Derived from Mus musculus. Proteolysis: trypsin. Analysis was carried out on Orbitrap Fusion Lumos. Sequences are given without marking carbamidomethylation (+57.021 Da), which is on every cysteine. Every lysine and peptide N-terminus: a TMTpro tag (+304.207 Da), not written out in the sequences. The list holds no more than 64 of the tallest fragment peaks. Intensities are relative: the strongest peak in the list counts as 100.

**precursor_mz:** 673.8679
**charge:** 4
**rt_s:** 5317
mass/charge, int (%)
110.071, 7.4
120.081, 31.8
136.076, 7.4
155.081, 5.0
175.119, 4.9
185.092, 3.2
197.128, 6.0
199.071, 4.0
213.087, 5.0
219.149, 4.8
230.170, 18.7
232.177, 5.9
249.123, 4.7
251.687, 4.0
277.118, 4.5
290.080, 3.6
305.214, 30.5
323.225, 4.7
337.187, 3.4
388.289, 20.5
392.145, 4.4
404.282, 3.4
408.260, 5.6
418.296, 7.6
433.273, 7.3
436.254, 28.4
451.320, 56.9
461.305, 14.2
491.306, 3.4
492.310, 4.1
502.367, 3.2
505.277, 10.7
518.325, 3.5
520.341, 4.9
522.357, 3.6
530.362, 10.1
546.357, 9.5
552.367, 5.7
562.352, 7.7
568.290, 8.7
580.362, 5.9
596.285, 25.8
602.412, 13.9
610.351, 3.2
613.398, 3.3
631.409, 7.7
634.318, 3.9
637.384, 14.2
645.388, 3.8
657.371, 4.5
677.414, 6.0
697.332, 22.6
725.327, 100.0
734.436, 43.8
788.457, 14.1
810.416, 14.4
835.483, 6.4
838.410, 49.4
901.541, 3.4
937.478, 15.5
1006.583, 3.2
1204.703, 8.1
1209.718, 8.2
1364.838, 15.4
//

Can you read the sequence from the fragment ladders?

The precursor is at m/z 673.8679, its charge is 4+, and its neutral mass is 2691.442 Da.

The y ions, taken from the C-terminus, build up from water plus a proton (19.018):
y1 451.320: +432.302 = K(+304.21)
y2 580.362: +129.042 = E
y3 637.384: +57.022 = G
y4 734.436: +97.052 = P
y5 835.483: +101.047 = T
y7 1364.838: +529.355 = a gap, perhaps K(+304.21) + P
Delta (MH+ - last y): 1327.61 = a gap that this step does not resolve

With a proton (1.007) as the starting point, the b ladder from the N-terminus reads:
b1 436.254: +435.247 = M with the terminal +304.21
b2 596.285: +160.031 = C(+57.02)
b3 725.327: +129.042 = E
b4 838.410: +113.083 = L/I
b5 937.478: +99.068 = V

Joining the ladders at b 937.478 and y 1364.838: 391.14 = a gap that this step does not resolve

Putting the steps together: MCELV[gap 391.14][gap 529.355]TPGEK. This is not a full sequence. I and L are not distinguished.

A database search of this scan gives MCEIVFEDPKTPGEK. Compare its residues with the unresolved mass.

391.14 = FED (calculated 391.138)
529.355 = PK[TMTpro] (calculated 529.355)
Calculated mass 2691.443 Da; observed 2691.442 Da.

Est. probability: 99%
Fragment assignments: imm(F) (120.081), internal-PG (155.081), internal-DP-CO (185.092), internal-DP (213.087), internal-FE-CO (249.123), internal-FE (277.118), internal-CE (290.080), cleaved tag (305.214), internal-FED (392.145), a1 (408.260), b1 (436.254), y1 (451.320), internal-PK-CO (502.367), internal-PK (530.362), y2-H2O (562.352), a2 (568.290), y2 (580.362), b2 (596.285), internal-PKT-H2O (613.398), internal-PKT (631.409), y3 (637.384), internal-DPK (645.388), a3 (697.332), b3 (725.327), y4 (734.436), a4 (810.416), y5 (835.483), b4 (838.410), b5 (937.478), y7 (1364.838)